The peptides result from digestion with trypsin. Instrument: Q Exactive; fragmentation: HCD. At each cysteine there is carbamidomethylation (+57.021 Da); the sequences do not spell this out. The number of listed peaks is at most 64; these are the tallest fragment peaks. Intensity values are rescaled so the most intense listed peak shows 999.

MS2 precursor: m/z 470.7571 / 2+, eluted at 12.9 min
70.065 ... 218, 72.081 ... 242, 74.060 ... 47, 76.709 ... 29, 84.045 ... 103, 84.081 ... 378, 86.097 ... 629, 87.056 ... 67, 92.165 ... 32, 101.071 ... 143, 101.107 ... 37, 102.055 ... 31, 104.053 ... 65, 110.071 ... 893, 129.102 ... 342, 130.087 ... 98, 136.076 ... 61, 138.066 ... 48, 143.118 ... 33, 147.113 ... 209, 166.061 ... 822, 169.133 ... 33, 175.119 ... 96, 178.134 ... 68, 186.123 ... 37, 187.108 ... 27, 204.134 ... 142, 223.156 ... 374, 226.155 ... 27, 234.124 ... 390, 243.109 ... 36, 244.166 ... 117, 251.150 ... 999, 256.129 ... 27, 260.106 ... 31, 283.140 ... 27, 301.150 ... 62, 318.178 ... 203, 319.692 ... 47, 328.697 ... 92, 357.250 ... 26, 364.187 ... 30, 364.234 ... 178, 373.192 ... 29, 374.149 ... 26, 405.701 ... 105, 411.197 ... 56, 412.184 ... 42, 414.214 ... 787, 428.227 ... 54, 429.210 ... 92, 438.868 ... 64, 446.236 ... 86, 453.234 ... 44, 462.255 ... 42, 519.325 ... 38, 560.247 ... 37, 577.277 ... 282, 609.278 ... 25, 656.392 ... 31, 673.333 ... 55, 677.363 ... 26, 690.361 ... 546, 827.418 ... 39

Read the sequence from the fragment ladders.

The precursor m/z of 470.7571 at charge 2+ translates to a neutral mass of 939.500 Da.

Starting from water plus a proton (19.018), the y series reads from the C-terminus:
y1 147.113: +128.095 = K
y2 204.134: +57.021 = G
y3 318.178: +114.044 = N
y4 446.236: +128.058 = Q
y5 577.277: +131.041 = M
y6 690.361: +113.084 = L/I
y7 827.418: +137.057 = H
Step from the last y ion to MH+: 113.09 = L/I

Reading from the N-terminal end, the b series starts at a proton (1.007):
b2 251.150: +250.143 = a mass that would fit H + L/I
b3 364.234: +113.084 = L/I

Spectrum assigned to IHLMQNGK (calc. 939.496 Da). The steps do not tell L from I, so the letters chosen there are not shown by the ladders.

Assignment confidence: 99%
Fragment annotation:
147.11 → y1
204.13 → y2
318.18 → y3
446.24 → y4
577.28 → y5
690.36 → y6
827.42 → y7
414.21 → y7++
251.15 → b2
364.23 → b3
129.10 → y1-H2O
130.09 → y1-NH3
186.12 → y2-H2O
187.11 → y2-NH3
301.15 → y3-NH3
428.23 → y4-H2O
429.21 → y4-NH3
560.25 → y5-NH3
673.33 → y6-NH3
405.70 → y7-NH3++
223.16 → a2
243.11 → internal QN
260.11 → internal MQ
373.19 → internal LMQ
374.15 → internal MQN
84.05 → immonium Q-NH3
84.08 → immonium K-NH3
86.10 → immonium L/I
87.06 → immonium N
101.07 → immonium Q
101.11 → immonium K
104.05 → immonium M
110.07 → immonium H